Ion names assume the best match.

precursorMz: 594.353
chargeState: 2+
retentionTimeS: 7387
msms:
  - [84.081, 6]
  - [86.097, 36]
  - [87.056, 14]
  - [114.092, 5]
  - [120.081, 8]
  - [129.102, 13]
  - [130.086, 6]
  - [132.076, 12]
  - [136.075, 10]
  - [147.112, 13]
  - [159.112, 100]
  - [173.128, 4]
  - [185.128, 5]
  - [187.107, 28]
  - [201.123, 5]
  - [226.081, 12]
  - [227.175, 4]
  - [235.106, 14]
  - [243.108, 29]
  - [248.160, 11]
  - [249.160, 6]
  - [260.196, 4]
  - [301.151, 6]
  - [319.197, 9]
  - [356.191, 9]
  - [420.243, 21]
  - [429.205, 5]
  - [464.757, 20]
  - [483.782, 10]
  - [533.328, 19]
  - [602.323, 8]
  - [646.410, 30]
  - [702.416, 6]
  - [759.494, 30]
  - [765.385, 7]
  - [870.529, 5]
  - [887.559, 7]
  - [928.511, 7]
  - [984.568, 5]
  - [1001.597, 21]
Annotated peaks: K-NH3 immonium = 84.08 | L/I immonium = 86.10 | N immonium = 87.06 | y1-H2O = 129.10 | y1-NH3 = 130.09 | y1 = 147.11 | a2 = 159.11 | b2 = 187.11 | internal-LL = 227.18 | internal-NQ = 243.11 | y2 = 248.16 | b3 = 301.15 | y3 = 319.20 | internal-NQL = 356.19 | y4 = 420.24 | b4 = 429.21 | y5 = 533.33 | y6 = 646.41 | y7 = 759.49 | y8-NH3 = 870.53 | y8 = 887.56 | y9-NH3 = 984.57 | y9 = 1001.60
Shortlist:
1. SVNQLLLTATK [99%]
Monoisotopic mass: 1186.6921 Da; Bonds covered: 9 of 10; Protein match: Structural maintenance of chromosomes flexible hinge domain-containing protein 1 (SMCHD1, A6NHR9); Residues: 102-112; Neutral mass: 1186.691 Da

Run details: The material is from Homo sapiens. Experimental condition: strain: K562; treatment: none (nuclear proteome); extract: nuclear extract, FASP digest; method: label-free, UPS2 spike-in. These are HCD spectra.